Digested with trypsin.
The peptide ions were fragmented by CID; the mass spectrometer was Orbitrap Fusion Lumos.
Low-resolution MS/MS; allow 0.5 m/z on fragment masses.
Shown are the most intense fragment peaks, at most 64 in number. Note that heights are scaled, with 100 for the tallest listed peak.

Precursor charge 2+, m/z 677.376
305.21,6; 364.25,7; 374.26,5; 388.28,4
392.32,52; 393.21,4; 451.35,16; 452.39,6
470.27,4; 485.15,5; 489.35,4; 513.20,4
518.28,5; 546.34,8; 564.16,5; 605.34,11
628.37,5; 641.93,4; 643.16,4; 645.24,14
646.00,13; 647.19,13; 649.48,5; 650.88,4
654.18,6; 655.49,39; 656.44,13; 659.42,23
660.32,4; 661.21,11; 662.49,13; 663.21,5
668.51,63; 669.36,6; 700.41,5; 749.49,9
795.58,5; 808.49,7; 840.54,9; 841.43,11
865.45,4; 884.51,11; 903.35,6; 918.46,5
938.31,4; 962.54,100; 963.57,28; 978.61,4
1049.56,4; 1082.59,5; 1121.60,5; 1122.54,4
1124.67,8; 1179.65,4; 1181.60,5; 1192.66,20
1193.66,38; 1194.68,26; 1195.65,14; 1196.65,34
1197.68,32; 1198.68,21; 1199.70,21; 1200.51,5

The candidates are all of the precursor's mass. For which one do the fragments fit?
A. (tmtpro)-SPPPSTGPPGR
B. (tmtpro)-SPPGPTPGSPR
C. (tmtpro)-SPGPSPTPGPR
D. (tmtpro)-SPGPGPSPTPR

Option: D; peptide: (tmtpro)-SPGPGPSPTPR. b and y ions matched: 6 for A, 10 for B, 9 for C and 13 for D.

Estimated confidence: 0.99
Fragment ions:
mz,ion
364.25,a1
392.32,b1
393.21,b1 iso1
470.27,y4
489.35,b2
518.28,a3
546.34,b3
668.51,p-H2O++
700.41,b5
808.49,y8
865.45,y9
884.51,b7
962.54,y10
1082.59,b9
1179.65,b10